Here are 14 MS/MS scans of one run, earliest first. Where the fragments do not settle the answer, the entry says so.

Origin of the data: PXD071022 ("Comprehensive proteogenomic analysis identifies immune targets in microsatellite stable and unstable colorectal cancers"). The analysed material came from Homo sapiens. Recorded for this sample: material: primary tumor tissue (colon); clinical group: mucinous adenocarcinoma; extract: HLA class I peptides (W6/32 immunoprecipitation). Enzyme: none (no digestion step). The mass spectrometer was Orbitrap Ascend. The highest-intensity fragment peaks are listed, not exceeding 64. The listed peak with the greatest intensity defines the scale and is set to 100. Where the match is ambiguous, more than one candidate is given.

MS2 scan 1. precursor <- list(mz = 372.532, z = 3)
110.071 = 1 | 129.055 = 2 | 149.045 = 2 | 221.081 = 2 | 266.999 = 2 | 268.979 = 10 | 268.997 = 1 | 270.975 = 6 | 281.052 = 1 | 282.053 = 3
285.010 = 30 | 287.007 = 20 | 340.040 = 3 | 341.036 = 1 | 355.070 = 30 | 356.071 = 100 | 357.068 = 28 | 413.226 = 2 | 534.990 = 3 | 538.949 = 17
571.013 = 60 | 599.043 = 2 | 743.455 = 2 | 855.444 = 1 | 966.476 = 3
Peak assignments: b3 +RQQ 413.226, b7 855.444, b8-H2O 966.476
Proposed peptide: RQQKAENEL (0.90)
Mods: none
Calculated mass: 1114.5731 Da
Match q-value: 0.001
Protein: Myosin-11 (MYH11, P35749)
Residues: 867-875

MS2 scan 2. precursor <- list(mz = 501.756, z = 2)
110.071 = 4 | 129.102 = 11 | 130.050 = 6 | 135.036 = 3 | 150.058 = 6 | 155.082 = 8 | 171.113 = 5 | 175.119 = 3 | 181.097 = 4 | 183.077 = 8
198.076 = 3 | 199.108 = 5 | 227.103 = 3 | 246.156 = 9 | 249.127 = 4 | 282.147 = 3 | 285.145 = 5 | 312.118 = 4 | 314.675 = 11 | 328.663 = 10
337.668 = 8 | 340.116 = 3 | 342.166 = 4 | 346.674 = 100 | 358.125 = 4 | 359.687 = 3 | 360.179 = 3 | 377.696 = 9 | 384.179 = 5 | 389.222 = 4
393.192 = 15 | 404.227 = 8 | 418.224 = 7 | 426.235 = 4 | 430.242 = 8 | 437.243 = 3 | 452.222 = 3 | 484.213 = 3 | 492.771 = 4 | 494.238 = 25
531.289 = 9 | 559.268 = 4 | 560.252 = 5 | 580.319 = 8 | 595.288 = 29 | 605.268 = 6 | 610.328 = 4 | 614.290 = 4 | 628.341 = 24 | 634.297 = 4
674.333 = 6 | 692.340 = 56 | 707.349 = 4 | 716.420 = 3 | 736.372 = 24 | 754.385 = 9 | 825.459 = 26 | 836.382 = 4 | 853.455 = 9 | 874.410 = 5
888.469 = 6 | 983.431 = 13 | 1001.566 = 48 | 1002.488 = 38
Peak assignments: y1 +M 150.058, y2 +V 249.127, y5 +HSS 560.252, y8 +SNI 874.410, b5 580.319, b7 +SS 754.385, b7^2 377.696, b8 +V 853.455, b2-NH3 199.108, b4-NH3 426.235, b5-NH3^2 282.147, b7-H2O 736.372, b8-H2O^2 418.224, a8 825.459, imm(H) 110.071
Proposed peptide: KSNIHSSVM (0.90)
Mods: none
Calculated mass: 1001.4964 Da
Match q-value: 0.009
Protein: Anillin (ANLN, Q9NQW6)
Residues: 917-925

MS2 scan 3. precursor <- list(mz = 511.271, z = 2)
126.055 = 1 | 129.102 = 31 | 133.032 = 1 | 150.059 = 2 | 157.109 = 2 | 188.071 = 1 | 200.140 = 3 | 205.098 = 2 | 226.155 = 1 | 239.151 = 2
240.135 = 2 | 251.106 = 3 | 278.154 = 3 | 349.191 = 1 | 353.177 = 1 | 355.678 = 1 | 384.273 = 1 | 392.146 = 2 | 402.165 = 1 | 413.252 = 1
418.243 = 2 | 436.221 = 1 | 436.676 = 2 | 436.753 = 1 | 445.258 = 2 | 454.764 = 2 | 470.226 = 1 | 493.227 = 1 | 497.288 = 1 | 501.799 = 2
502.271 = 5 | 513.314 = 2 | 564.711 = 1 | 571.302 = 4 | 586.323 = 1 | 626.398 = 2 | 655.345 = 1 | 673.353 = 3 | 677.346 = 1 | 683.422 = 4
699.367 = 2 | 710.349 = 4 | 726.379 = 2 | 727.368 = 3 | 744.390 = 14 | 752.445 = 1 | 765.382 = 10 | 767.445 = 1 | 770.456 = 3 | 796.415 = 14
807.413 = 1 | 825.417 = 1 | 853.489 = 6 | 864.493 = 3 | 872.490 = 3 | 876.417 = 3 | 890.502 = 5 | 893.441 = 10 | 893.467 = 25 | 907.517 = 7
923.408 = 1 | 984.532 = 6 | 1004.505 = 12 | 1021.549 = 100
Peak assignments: y1 +M 150.059, y2 +K 278.154, y3 +A 349.191, y4 +S 436.221, y7 +SEL 765.382, y8 +Q 893.441, b5 586.323, b6 +S 673.353, b7 +A 744.390, b8 +K 872.490, y8-NH3 876.417, b2-H2O 239.151, b2-NH3 240.135, b6-H2O 655.345, b7-H2O 726.379, b7-NH3 727.368, precursor-H2O^2 502.271
Proposed peptide: KQSELSAKM (0.99)
Mods: none
Calculated mass: 1020.5274 Da
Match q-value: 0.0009
Protein: Apolipoprotein C-I (APOC1, P02654)
Residues: 56-64
Likely also present: RVKEIGSTM (2+), giving y2 251.106, b3 384.273, b4 513.314, b5 626.398, b6 683.422, b7 770.456

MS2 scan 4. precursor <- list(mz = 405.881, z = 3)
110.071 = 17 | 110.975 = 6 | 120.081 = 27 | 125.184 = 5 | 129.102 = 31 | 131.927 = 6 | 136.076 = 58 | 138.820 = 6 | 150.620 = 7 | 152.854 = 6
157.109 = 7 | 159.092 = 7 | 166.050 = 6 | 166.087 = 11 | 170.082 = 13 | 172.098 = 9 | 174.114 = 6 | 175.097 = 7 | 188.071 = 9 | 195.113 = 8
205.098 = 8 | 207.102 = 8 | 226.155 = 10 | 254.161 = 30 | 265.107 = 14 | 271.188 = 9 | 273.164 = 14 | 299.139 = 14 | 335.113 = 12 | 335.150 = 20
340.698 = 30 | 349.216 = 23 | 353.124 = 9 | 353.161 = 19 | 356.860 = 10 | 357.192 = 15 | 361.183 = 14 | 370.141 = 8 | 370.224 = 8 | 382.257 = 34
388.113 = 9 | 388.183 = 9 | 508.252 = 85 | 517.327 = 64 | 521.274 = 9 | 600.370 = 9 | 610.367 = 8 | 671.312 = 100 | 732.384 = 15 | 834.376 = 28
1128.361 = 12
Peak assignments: y1 +F 166.087, y4 +GRE 508.252, y5 +Y 671.312, y6 +Y 834.376, b2 +RP 254.161, b3 +K 382.257, b4^2 +Y 273.164, int(PK) 226.155, imm(F) 120.081, imm(Y) 136.076
Proposed peptide: RPKYYGREF (0.99)
Mods: none
Calculated mass: 1214.6196 Da
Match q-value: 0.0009

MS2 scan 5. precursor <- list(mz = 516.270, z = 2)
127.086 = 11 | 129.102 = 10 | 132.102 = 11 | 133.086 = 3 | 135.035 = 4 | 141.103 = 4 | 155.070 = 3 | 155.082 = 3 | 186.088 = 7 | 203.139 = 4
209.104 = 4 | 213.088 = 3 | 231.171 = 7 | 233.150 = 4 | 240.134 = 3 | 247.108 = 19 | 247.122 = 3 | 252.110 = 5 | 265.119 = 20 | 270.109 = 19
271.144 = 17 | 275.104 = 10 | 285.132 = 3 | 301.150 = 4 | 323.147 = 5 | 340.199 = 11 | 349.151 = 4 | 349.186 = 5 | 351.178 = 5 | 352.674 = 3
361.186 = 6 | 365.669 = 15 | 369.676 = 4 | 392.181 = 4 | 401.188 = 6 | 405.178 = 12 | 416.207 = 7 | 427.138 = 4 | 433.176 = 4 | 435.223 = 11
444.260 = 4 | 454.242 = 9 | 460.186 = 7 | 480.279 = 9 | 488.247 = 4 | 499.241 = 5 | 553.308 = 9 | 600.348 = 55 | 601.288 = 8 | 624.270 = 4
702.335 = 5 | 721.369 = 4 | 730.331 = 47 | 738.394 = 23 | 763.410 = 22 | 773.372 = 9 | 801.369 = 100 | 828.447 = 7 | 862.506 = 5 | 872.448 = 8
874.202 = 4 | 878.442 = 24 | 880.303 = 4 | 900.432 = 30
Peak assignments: y1 +L 132.102, y2 +V 231.171, b3 +RMQ 416.207, b5 +GQ 601.288, b5^2 301.150, b6 +E 730.331, b6^2 365.669, b7 +A 801.369, b7^2 401.188, b8 +V 900.432, b7-H2O^2 392.181, a6 702.335, a7 773.372
Proposed peptide: RMQGQEAVL (0.98)
Mods: none
Calculated mass: 1030.5230 Da
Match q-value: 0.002
Protein: Splicing factor 3B subunit 3 (SF3B3, Q15393)
Residues: 705-713
Likely also present: GPDYPRQSI (2+), giving b2 155.082, b3 270.109, b4 433.176, y5 600.348, y6 763.410, y7 878.442

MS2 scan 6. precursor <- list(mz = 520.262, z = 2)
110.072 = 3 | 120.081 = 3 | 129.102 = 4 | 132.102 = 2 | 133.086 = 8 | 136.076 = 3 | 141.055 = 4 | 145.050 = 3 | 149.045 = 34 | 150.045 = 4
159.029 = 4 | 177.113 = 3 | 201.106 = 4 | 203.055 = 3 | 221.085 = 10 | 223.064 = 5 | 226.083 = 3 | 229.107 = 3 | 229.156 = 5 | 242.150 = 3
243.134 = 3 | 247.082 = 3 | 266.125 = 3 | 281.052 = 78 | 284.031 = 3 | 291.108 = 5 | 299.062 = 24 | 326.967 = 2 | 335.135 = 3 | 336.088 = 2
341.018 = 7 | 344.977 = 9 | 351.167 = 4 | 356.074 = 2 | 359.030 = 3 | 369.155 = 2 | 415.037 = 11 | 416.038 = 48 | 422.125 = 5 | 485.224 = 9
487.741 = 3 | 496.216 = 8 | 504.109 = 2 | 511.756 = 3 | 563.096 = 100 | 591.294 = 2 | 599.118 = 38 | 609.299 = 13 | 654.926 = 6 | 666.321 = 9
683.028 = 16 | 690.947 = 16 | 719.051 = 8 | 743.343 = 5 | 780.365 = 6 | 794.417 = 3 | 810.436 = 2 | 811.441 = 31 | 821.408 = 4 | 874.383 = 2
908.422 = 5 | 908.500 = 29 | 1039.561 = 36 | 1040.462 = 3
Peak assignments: y1 +L 132.102, b2 +HQ 266.125, b4 +TE 496.216, b5 +L 609.299, b6 +G 666.321, b7 +N 780.365, b8 +Q 908.422, y2-H2O 242.150, y2-NH3 243.134, b5-H2O 591.294, imm(H) 110.072
Proposed peptide: HQTELGNQL (0.90)
Mods: none
Calculated mass: 1038.5094 Da
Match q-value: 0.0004
Protein: Serine/threonine-protein kinase TAO2 (TAOK2, Q9UL54)
Residues: 710-718

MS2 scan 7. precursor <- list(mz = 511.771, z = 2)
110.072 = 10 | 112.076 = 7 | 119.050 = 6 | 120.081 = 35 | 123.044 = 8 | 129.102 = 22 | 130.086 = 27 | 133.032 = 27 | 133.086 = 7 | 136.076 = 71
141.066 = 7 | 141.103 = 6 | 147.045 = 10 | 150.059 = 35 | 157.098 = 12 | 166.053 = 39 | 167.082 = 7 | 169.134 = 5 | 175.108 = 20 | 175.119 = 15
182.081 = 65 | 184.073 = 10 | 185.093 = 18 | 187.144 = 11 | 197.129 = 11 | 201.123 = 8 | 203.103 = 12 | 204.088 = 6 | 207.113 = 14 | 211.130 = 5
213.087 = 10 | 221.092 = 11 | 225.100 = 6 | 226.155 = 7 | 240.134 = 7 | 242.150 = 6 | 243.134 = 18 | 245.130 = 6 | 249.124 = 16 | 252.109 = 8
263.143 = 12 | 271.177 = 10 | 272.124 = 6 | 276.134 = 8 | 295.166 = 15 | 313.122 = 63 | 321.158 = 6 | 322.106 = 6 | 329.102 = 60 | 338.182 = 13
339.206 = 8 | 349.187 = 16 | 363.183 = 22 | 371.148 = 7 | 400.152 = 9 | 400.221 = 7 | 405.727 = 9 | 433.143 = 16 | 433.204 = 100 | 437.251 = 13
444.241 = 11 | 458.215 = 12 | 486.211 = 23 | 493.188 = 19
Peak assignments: no ion series assigned
Proposed peptide: unknown

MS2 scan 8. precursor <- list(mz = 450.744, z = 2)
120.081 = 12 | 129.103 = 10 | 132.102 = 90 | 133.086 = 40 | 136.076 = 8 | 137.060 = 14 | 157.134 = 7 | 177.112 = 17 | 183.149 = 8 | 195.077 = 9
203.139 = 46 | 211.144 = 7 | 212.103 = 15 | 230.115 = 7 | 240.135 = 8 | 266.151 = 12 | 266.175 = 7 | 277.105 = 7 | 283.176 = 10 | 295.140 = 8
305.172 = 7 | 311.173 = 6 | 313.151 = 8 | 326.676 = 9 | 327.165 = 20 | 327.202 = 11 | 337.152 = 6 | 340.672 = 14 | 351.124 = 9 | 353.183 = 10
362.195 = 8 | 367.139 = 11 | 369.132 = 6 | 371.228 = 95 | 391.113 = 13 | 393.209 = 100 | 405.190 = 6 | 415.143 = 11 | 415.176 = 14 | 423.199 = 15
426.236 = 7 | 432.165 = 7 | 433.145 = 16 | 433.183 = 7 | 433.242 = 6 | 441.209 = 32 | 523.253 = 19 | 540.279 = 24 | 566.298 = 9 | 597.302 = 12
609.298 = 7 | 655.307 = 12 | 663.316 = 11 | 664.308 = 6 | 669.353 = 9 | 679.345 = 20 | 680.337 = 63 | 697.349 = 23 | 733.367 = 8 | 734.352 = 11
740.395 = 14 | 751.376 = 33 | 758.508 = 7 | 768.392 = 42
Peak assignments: y1 +L 132.102, y2 +A 203.139, b2 +NP 212.103, b3 +T 313.151, b4 +Q 441.209, b5 +V 540.279, b6 +G 597.302, b2-NH3 195.077, b3-H2O 295.140, b4-H2O 423.199, b5-NH3 523.253, b7-H2O 680.337, b8-H2O 751.376, int(GTA) 230.115, int(PTQ) 327.165, int(PTQV) 426.236
Proposed peptide: NPTQVGTAL (0.99)
Mods: none
Calculated mass: 899.4712 Da
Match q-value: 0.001
Protein: Conserved oligomeric Golgi complex subunit 5 (COG5, Q9UP83)
Residues: 255-263

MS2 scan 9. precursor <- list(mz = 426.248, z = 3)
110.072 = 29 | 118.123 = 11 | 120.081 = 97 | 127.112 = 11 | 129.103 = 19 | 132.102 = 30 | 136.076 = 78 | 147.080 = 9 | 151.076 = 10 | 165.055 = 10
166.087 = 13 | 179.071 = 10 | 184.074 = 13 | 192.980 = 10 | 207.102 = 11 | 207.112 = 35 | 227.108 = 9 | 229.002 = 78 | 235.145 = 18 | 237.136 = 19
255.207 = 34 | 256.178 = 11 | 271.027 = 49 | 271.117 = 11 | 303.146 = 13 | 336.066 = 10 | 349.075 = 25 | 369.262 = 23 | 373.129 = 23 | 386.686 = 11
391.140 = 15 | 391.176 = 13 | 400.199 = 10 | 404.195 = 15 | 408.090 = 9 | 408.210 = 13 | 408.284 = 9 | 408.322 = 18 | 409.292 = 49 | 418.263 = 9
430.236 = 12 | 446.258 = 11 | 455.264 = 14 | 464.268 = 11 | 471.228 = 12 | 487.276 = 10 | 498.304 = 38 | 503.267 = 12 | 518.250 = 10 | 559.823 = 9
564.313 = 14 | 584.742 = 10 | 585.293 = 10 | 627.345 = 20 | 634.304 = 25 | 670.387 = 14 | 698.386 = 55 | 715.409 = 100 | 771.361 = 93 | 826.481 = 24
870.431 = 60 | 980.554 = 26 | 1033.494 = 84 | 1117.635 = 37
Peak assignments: y1 +L 132.102, b2 +RV 256.178, b3 +I 369.262, b4 +E 498.304, b5 +E 627.345, b6 +A 698.386, b7 +K 826.481, b8^2 +T 464.268, b2-NH3^2 120.081, b8-H2O^2 455.264, b9-H2O 980.554, b10-H2O^2 564.313, a6 670.387
Proposed peptide: RVIEEAKTAFL (0.99)
Mods: none
Calculated mass: 1275.7187 Da
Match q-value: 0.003
Protein: Heme oxygenase 1 (HMOX1, P09601)
Residues: 198-208

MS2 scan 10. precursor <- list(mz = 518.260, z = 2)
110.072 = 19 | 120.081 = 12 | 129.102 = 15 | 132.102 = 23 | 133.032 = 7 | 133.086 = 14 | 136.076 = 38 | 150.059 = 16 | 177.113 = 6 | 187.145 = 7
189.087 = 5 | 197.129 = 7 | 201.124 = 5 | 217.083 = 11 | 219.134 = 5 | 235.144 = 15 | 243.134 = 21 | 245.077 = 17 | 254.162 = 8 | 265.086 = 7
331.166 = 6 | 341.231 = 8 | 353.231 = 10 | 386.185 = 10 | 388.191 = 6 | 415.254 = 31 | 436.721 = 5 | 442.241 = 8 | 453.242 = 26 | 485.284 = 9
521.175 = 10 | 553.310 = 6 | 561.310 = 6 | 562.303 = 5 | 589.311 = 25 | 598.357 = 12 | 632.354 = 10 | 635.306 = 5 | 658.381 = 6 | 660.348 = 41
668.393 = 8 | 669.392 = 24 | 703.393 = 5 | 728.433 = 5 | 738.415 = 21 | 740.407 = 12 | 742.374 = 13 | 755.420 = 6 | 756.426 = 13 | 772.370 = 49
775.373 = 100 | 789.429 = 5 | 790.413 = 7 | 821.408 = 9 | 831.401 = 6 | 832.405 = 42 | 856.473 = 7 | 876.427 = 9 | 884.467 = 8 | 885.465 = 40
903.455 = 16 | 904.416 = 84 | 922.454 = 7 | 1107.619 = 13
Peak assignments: y1 +L 132.102, b2 +RP 254.162, b4 +TS 442.241, b5 +F 589.311, b6 +A 660.348, b7 +D 775.373, b7^2 388.191, b8 +E 904.416, y2-H2O 243.134, a6 632.354, a8 876.427, imm(F) 120.081
Proposed peptide: RPTSFADEL (0.95)
Mods: none
Calculated mass: 1034.5033 Da
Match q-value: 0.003
Likely also present: RPVPFASEM (2+), giving y1 150.059, b3 353.231, b6 668.393, b7 755.420, b8 884.467

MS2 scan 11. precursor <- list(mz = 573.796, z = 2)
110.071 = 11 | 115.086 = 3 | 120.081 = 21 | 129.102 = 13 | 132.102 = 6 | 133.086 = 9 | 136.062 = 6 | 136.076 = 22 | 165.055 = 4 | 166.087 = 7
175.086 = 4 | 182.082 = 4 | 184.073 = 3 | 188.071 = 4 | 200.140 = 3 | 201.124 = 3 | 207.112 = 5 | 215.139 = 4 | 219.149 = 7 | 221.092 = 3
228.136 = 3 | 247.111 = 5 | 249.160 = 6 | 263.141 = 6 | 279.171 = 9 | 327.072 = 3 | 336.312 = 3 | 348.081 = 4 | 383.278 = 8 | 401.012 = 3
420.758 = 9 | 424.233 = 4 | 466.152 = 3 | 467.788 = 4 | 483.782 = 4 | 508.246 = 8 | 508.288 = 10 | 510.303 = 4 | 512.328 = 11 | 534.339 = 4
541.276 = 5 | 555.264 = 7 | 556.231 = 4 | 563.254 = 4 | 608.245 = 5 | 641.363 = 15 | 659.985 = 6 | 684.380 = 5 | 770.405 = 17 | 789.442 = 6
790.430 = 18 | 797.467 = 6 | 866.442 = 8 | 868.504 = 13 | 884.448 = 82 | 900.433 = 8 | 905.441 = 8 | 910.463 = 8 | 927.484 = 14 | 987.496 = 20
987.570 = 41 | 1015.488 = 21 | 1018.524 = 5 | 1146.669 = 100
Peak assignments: y1 +L 132.102, y2 +M 263.141, b3 +RLI 383.278, b5 +EE 641.363, b6 +E 770.405, b7 +N 884.448, b8 +M 1015.488, b8^2 508.246, b7-H2O 866.442, a8 987.496
Proposed peptide: RLIEEENML (0.99)
Mods: none
Calculated mass: 1145.5751 Da
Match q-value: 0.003
Protein: Gamma-tubulin complex component 4 (TUBGCP4, Q9UGJ1)
Residues: 242-250

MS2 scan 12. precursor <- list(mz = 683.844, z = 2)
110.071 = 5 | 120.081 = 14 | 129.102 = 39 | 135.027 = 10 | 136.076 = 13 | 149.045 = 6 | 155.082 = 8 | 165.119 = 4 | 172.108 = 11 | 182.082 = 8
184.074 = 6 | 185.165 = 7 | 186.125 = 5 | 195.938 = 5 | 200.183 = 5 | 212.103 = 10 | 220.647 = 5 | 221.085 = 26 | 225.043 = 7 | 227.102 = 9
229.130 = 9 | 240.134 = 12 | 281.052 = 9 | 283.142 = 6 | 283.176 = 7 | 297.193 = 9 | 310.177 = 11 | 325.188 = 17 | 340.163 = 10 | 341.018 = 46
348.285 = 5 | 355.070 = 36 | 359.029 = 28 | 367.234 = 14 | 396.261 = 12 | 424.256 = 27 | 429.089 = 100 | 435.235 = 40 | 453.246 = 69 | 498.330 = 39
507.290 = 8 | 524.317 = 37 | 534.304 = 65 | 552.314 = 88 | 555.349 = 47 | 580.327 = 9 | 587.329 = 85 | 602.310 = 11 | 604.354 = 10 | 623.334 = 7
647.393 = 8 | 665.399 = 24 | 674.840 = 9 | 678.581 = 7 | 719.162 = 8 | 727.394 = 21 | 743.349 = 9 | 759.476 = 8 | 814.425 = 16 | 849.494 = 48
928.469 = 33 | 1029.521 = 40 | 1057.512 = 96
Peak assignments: y1 +Y 182.082, y2 +K 310.177, b4 580.327, b5 +F 727.394, b6 +S 814.425, b7 +N 928.469, b8 +E 1057.512, a8 1029.521, precursor-H2O^2 674.840, imm(F) 120.081, imm(Y) 136.076
Proposed peptide: RLFYFSNEKY (0.95)
Mods: none
Calculated mass: 1365.6717 Da
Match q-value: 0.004
Protein: Translocating chain-associated membrane protein 1 (TRAM1, Q15629)
Residues: 237-246

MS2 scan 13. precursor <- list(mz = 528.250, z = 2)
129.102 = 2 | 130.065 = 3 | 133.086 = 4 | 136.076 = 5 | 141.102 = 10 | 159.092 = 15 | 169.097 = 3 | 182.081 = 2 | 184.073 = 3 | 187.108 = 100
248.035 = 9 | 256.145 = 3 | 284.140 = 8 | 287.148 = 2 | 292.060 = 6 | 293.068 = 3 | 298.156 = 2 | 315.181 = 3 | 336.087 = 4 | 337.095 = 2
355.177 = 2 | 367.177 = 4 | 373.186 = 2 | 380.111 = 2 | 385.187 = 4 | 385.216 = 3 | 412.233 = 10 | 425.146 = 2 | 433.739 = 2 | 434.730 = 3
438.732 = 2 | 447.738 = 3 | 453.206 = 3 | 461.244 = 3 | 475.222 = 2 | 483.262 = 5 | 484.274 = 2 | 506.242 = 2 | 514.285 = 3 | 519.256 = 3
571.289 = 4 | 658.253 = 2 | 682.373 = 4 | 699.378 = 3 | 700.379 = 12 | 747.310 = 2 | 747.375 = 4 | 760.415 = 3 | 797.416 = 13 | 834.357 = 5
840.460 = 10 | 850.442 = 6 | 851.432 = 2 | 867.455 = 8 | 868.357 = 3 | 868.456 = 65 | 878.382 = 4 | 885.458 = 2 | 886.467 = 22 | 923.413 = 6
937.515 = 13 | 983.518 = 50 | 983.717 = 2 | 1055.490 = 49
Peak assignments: no ion series assigned
Proposed peptide: unidentified
Some peaks fit a peptide that may have been co-isolated: APWKPTWPA (2+), giving b2 169.097, y2 187.108, b3 355.177, y3 373.186, y5 571.289, y6 699.378, b7 867.455, y7 885.458

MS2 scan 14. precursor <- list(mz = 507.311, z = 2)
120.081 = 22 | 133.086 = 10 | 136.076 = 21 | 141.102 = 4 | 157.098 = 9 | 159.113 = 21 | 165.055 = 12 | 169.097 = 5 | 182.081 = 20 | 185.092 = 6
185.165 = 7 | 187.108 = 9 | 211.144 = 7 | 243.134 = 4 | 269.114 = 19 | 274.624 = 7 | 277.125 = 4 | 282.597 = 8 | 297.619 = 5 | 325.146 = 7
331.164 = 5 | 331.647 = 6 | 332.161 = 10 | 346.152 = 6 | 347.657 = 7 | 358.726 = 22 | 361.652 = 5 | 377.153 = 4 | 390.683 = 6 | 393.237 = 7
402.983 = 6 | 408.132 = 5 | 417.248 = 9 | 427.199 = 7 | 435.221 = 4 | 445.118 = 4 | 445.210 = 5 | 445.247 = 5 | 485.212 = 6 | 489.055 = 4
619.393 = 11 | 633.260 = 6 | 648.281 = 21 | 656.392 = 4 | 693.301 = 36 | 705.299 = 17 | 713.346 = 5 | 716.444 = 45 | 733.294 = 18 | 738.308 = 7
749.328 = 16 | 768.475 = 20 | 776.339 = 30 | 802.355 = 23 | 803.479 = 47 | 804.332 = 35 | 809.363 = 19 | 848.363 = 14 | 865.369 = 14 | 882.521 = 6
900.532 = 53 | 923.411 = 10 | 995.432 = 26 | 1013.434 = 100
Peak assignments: y5 619.393, y6 +P 716.444, y6^2 358.726, y7 +S 803.479, y8 +P 900.532, b2 +LP 211.144, b8 882.521, y7-H2O^2 393.237, int(SPF) 332.161, int(SPFL) 445.247, imm(F) 120.081
Proposed peptide: LPSPFLRAL (0.99)
Mods: none
Calculated mass: 1012.6070 Da
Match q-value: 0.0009
Protein: Proteasome assembly chaperone 1 (PSMG1, O95456)
Residues: 184-192